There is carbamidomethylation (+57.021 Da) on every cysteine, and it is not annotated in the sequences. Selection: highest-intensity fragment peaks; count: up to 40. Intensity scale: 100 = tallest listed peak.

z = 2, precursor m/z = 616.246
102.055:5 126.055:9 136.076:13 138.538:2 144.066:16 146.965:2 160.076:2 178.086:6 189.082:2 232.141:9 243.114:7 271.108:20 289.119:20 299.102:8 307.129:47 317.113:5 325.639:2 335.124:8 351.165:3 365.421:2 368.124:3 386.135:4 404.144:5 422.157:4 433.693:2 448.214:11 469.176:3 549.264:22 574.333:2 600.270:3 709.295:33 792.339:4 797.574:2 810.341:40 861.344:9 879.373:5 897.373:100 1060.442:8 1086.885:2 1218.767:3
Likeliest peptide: [Acetyl]-EYSTCTSEGR - confident
PTMs: acetylation on the N-terminus; Calculated monoisotopic mass: 1230.4823 Da; Species: Homo sapiens; Precursor neutral mass: 1230.477 Da
Marked peaks:
897.373: y8
307.129: a2
810.341: y7
709.295: y6
549.264: y5
144.066: a1
136.076: Y immonium
448.214: y4
232.141: y2
1060.442: y9
335.124: b2
404.144: b3-H2O
317.113: b2-H2O
879.373: y8-H2O
102.055: E immonium
422.157: b3
792.339: y7-H2O

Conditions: Origin (species): Homo sapiens. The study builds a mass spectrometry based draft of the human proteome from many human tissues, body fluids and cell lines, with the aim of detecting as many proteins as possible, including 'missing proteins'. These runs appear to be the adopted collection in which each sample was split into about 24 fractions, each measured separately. Digestion was done with trypsin. Precursor fragmentation: HCD.